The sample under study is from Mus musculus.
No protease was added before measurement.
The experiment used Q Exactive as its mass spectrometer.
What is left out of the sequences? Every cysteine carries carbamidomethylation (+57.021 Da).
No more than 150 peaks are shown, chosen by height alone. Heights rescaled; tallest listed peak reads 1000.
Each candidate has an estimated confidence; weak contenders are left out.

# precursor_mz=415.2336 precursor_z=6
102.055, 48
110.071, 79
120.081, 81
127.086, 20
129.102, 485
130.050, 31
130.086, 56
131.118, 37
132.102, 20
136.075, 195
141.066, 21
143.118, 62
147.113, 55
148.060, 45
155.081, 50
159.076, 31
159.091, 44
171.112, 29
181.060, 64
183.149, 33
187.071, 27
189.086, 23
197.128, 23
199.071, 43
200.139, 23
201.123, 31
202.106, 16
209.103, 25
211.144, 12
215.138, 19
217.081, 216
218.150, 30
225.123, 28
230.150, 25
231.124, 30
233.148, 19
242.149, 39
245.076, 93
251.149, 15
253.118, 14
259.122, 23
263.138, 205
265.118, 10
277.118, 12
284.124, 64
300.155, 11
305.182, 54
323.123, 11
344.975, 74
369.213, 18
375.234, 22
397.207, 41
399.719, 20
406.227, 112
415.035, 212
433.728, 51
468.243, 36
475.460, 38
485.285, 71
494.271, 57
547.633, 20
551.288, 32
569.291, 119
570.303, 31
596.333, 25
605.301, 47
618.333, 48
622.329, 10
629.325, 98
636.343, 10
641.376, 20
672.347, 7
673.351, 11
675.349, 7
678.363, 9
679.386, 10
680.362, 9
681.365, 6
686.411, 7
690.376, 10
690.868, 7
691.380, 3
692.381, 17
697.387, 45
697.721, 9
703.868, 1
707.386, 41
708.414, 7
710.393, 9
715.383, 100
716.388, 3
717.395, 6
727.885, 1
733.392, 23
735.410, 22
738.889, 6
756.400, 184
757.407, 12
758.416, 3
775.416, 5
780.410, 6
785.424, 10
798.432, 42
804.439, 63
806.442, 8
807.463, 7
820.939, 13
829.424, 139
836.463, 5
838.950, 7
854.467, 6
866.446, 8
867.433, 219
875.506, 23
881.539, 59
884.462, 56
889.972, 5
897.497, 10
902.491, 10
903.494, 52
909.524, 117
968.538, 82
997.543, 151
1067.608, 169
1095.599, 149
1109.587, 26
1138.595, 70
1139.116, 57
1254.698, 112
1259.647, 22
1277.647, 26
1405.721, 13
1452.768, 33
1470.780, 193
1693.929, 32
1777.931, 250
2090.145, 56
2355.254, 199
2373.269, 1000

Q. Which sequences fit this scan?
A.
- LPGELAKHAVSEGTKAVTKYTSAK, probability 99%

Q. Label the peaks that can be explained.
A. y23 (2373.269) | y1-H2O (129.102) | y17 (1777.931) | SE internal (217.081) | y23-H2O (2355.254) | Imm-Y (136.075) | y14 (1470.780) | y5 (569.291) | y4 (406.227) | y12 (1254.698) | y9 (968.538) | Imm-H (110.071) | PGE internal (284.124) | AV-CO internal (143.118) | y1-NH3 (130.086) | y20 (2090.145) | y1 (147.113) | y3 (305.182) | PG internal (155.081) | Imm-E (102.055) | y6 (697.387) | SE-H2O internal (199.071) | y7 (798.432) | b4 (397.207) | PGELA internal (468.243) | a2 (183.149) | y14-H2O (1452.768) | y5-H2O (551.288) | y2-NH3 (201.123) | GT internal (159.076) | y2 (218.150) | AV internal (171.112) | GE internal (187.071) | HA internal (209.103) | TK internal (230.150) | y2-H2O (200.139) | TS internal (189.086) | GT-H2O internal (141.066) | y16^3+ (547.633) | y7^2+ (399.719) | PG-CO internal (127.086) | a4 (369.213) | y13^2+ (692.381) | y16^2+ (820.939) | b2 (211.144) | GEL internal (300.155) | b13-H2O^2+ (636.343) | y15^2+ (785.424) | YT internal (265.118) | y8 (897.497) | y6-NH3 (680.362) | y6-NH3 iso1 (681.365) | b17-NH3^2+ (836.463)

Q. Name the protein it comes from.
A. Histone H2B type 1-K (H2bc12, Q8CGP1), residues 103 to 126 (other genes whose proteins hold it: 1).